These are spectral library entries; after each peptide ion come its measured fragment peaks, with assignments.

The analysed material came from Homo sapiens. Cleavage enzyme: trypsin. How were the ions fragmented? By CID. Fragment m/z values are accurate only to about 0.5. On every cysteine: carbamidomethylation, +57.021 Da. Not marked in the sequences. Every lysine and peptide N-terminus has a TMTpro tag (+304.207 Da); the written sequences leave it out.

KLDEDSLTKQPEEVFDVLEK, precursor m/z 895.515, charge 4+
451.4 23 y1
483.7 17 b3++
580.5 29 y2
605.5 15 b5++
606.1 8
648.8 12
691.3 33 b10+++
692.0 9
693.6 29 y3
694.6 10 y3 13C
767.0 15
792.8 10 y4
810.1 30
842.4 10
843.1 50
884.5 6
924.4 12
930.5 93
954.2 8
959.6 7
963.5 100
972.4 12 b9++
1001.2 61
1036.2 9 b10++
1036.9 20
1044.2 44
1045.0 13
1054.8 9 y6
1055.9 9
1086.2 7
1118.0 9
1140.9 30
1141.9 25
1142.8 29
1186.2 13
1187.0 9
1308.3 7
1395.0 7
1509.2 6 y10
1510.2 6 y10 13C
Estimated confidence: very strong, 99%

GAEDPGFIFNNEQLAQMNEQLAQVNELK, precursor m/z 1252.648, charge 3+
451.4 25 y1
564.6 12 y2
677.4 34 b4
807.6 50 y4
808.5 17 y4 13C
906.6 30 y5
919.4 15 b14++
960.7 14 y14++
978.5 15 b7
1017.6 18
1034.7 36 y6
1035.7 13 y6 13C
1084.3 15 b17++
1091.7 25 b8
1092.8 12 b8 13C
1105.7 33 y7
1106.9 21 y7 13C
1164.4 23
1199.7 30
1206.0 20 b19++
1218.9 14 y8
1219.9 13 y8 13C
1317.9 13
1326.1 16 b21++
1326.8 70
1333.5 15 y20++
1334.5 12
1352.8 16 b10 or b22-H2O++
1353.7 13
1361.9 18 b22++
1467.5 19
1475.2 20 b24++
1475.9 100 y10
1476.9 19 y10 13C
1540.8 18 y24++
1597.2 26 b26++
1653.9 22
1837.9 13
1908.0 13 b15
1909.1 19 b15 13C
Estimated confidence: very strong, 99%